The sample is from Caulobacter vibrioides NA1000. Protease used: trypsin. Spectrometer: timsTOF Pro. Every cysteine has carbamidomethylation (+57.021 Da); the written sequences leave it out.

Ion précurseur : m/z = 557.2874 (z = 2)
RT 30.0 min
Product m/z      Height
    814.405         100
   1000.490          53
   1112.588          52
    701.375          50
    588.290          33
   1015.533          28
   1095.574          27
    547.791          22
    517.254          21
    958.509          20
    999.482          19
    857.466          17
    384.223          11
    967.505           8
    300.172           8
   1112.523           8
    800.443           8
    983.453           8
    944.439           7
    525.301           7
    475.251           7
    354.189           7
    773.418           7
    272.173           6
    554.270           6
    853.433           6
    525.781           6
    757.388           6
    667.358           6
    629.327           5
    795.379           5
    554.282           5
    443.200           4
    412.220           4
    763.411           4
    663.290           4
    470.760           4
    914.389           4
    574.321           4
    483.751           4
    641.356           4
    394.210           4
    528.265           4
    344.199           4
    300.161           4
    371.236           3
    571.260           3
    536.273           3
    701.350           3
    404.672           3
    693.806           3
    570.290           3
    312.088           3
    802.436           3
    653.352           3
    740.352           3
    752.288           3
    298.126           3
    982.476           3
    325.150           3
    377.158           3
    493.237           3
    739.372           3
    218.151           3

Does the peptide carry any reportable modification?
The answer is no.

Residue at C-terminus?
E, that is, glutamate.

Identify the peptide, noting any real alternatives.
IWGQRPDLE - near certain

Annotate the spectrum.
629.327  y5
757.388  y6
814.405  y7
1000.490  y8
300.172  b2
641.356  b5
853.433  b7
739.372  y6-H2O
740.352  y6-NH3
982.476  y8-H2O
983.453  y8-NH3
475.251  b8-NH3(2+)
272.173  a2
528.265  int. WGQR

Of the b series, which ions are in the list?
b2, b5 and b7.

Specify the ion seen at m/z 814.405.
m/z 814.405 is labelled y7, which refers to the last 7 residues (GQRPDLE), charge 1+.

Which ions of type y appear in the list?
y5, y6, y7 and y8.